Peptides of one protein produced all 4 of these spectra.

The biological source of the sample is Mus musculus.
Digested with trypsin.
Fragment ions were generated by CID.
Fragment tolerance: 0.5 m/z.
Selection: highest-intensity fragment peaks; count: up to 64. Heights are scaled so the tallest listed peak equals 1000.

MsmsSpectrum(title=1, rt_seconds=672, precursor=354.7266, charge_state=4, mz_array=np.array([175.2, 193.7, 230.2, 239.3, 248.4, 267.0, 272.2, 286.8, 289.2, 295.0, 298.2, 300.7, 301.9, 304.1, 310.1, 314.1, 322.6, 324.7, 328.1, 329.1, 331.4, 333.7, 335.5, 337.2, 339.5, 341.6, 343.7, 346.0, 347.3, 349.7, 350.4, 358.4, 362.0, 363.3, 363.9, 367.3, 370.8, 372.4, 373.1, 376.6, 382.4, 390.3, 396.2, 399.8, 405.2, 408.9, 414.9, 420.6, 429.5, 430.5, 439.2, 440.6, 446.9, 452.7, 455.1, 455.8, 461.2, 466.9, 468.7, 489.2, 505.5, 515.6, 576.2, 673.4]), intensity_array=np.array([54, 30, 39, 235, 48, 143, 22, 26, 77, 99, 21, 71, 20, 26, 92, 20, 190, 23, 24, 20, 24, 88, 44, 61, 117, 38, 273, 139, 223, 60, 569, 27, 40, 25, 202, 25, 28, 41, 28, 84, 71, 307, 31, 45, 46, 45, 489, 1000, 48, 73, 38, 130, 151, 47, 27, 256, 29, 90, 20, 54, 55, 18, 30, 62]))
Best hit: (tmt)-RK(tmt)PSVTNR [0.99]
Peaks accounted for:
mz,ion
175.2,y1
289.2,y2
390.3,y3
673.4,y6
420.6,b3²⁺
310.1,b4³⁺
414.9,b7³⁺
350.4,prec-H2O⁴⁺

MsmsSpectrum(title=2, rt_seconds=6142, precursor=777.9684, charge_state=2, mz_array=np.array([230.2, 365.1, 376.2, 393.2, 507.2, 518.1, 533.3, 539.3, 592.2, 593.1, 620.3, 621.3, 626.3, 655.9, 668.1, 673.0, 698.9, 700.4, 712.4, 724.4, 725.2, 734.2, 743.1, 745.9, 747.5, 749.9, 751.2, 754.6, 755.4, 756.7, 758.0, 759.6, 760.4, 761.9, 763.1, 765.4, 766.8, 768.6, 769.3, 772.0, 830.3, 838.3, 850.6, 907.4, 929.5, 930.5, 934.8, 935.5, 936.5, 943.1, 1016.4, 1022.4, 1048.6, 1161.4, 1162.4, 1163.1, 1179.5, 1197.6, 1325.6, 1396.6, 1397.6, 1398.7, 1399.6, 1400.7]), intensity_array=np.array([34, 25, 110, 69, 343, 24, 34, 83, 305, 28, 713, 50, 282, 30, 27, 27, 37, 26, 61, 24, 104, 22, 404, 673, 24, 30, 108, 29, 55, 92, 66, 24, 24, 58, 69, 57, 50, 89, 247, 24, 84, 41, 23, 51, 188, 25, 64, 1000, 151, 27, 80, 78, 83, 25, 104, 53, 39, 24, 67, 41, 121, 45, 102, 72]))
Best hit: (tmt)-YNIPLVSYK(tmt) [0.99]
Peaks accounted for:
mz,ion
376.2,y1
539.3,y2
626.3,y3
725.2,y4
935.5,y6
1048.6,y7
393.2,b1
507.2,b2
620.3,b3
830.3,b5
929.5,b6
1016.4,b7
1179.5,b8
700.4,b4-NH3
365.1,a1
592.2,a3
621.3,b3 isotope
930.5,b6 isotope
936.5,y6 isotope

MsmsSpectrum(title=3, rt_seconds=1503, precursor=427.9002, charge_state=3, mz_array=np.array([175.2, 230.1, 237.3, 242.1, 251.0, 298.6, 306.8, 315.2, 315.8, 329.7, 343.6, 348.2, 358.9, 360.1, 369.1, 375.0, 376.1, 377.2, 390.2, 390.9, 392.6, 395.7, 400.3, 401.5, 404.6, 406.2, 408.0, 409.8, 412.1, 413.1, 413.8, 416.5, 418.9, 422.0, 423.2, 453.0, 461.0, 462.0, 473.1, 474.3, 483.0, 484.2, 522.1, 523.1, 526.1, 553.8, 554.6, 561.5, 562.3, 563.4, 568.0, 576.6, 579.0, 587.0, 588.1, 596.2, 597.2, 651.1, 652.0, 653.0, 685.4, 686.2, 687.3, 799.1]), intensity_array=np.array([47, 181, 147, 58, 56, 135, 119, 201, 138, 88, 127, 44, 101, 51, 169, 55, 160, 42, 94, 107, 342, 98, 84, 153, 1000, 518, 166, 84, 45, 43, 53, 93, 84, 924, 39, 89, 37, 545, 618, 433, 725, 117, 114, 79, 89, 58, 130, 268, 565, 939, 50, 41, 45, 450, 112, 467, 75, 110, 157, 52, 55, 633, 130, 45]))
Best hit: (tmt)-AGDNVLNGHR [0.99]
Peaks accounted for:
mz,ion
369.1,y3
483.0,y4
242.1,y4²⁺
596.2,y5
298.6,y5²⁺
348.2,y6²⁺
473.1,b3
587.0,b4
686.2,b5
343.6,b5²⁺
400.3,b6²⁺
554.6,b9²⁺
422.0,prec-H2O³⁺
484.2,y4 isotope
588.1,b4 isotope
597.2,y5 isotope
687.3,b5 isotope

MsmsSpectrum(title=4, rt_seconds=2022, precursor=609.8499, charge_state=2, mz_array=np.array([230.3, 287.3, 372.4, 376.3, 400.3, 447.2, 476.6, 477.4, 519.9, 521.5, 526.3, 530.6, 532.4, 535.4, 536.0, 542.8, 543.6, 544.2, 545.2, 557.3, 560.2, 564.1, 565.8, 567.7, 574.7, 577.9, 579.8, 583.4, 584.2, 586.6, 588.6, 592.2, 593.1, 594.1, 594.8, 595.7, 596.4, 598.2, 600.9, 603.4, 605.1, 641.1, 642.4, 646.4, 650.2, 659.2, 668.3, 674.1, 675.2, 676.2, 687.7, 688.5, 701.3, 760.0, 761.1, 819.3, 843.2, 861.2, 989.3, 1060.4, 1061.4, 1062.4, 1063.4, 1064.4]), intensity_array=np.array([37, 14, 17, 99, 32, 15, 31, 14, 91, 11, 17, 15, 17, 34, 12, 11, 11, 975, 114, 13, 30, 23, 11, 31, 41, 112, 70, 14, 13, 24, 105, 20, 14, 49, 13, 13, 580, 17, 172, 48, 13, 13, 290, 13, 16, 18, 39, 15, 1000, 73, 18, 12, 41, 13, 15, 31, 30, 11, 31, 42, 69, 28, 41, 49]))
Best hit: (tmt)-GLC(cam)DPAK(tmt) [0.99]
Peaks accounted for:
mz,ion
376.3,y1
544.2,y3
819.3,y5
400.3,b2
560.2,b3
675.2,b4
843.2,b6
642.4,y4-NH3
600.9,prec-H2O²⁺
545.2,y3 isotope
676.2,b4 isotope

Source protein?
SNF-related serine/threonine-protein kinase (Snrk, Q8VDU5).

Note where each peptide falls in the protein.
YNIPLVSYK (280-288), AGDNVLNGHR (394-403), GLCDPAK (406-412), RKPSVTNR (469-476).

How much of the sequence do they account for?
34 of 748 residues (5%).